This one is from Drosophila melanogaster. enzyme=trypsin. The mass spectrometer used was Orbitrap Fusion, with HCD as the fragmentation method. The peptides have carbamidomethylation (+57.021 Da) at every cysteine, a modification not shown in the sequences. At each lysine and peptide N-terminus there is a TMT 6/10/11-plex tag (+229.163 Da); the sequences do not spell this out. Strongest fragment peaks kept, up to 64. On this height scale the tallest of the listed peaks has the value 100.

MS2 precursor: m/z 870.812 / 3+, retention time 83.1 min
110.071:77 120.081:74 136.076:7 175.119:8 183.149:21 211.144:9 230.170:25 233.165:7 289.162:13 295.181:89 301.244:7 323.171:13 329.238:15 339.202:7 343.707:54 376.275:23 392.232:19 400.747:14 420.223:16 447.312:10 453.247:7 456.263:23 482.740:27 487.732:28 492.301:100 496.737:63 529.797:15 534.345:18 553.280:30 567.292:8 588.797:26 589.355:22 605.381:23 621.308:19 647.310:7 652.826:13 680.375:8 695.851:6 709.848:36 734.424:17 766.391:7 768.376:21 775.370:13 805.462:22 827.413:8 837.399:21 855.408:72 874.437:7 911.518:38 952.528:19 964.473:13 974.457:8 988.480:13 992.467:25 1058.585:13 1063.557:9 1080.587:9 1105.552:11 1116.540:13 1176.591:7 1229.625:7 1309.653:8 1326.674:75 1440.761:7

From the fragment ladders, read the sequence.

From precursor m/z 870.812 and charge 3+, the neutral mass comes to 2609.414 Da.

y ions read from the C-terminal end; the starting point is water plus a proton (19.018):
y1 175.119: +156.101 = R
y 289.162: +114.043 = tentatively N, or G + G
y 647.310: +358.148 = residues left unassigned
y 775.370: +128.060 = Q
y 874.437: +99.067 = V
y 988.480: +114.043 = N
y 1116.540: +128.060 = Q
y 1229.625: +113.085 = L/I
y 1326.674: +97.049 = P
What remains between the final y ion and the whole peptide (MH+)? 1283.75 = residues left unassigned

Reading the b ions from the N-terminus, with a proton (1.007) as the start:
b1 329.238: +328.231 = V with the terminal +229.16
b2 492.301: +163.063 = Y
b3 589.355: +97.054 = P
b 911.518: +322.163 = residues left unassigned
b 1058.585: +147.067 = F

Joining the ladders at b 1058.585 and y 1326.674: 226.17 = tentatively L/I + L/I

The steps fix VYP[322.163]F[226.17]PLQNVQ[358.148][114.043]R, where a mass stands for residues that they leave open. Mass does not tell L from I, so L stands for either.

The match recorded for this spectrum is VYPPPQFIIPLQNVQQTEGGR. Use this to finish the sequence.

PPQ accounts for the 322.163 gap (calc. 322.164).
II accounts for the 226.17 gap (calc. 226.168).
QTE accounts for the 358.148 gap (calc. 358.149).
GG accounts for the 114.043 gap (calc. 114.043).
Total: 2609.417 Da calculated, 2609.414 Da from the precursor.

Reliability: very high, 99%
Ion assignments: y1 = 175.12; y3 = 289.16; y6 = 647.31; y7 = 775.37; y8 = 874.44; y9 = 988.48; y10 = 1116.54; y11 = 1229.63; y12 = 1326.67; b1 = 329.24; b2 = 492.30; b3 = 589.36; b6 = 911.52; b7 = 1058.59; y12-NH3 = 1309.65; a1 = 301.24; internal PPQ = 323.17; internal PLQ = 339.20; internal PPPQ = 420.22; internal PLQN = 453.25; internal PPPQF = 567.29; internal PPPQFI = 680.38; Imm-F = 120.08; Imm-Y = 136.08; whole tag = 230.17